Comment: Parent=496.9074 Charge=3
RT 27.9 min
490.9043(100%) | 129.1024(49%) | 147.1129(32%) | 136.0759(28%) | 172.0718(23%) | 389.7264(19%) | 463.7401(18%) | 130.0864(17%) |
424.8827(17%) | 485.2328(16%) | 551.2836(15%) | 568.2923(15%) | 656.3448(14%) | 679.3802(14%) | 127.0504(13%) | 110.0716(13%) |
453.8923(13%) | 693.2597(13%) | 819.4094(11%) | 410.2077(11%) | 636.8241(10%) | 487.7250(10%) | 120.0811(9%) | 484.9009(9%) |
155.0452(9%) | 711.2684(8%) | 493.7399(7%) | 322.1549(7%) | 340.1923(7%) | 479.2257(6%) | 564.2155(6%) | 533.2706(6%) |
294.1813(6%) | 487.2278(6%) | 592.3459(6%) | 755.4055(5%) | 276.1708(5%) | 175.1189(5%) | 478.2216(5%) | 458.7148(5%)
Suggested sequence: ESHNNEVKEQFK (very high, 99%)
PTMs: none
Mass error: -0.1 ppm
Cleavages seen: 8 of 11
Organism: Drosophila melanogaster
Measured neutral mass: 1487.700 Da
Order not fixed by the main ion series: N4-E6, E9-Q10
Peak annotations: 110.0716 = imm(H), 120.0811 = imm(F), 129.1024 = y1-18, 130.0864 = y1-17, 147.1129 = y1, 276.1708 = y2-18, 294.1813 = y2, 340.1923 = y5^2, 389.7264 = y6^2, 424.8827 = y10^3, 453.8923 = y11^3, 490.9043 = precursor-18^3, 533.2706 = y4-18, 551.2836 = y4, 564.2155 = b5-18, 568.2923 = y9^2, 636.8241 = y10^2, 679.3802 = y5, 693.2597 = b6-18, 711.2684 = b6

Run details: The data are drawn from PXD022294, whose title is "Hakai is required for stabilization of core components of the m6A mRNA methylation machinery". Biological source: Drosophila melanogaster. Experimental condition: strain: S2R+; material: cells; genotype: control knockdown (lacZ dsRNA). Digestion of the proteins employed trypsin. Data were collected with HCD fragmentation on Q Exactive Plus.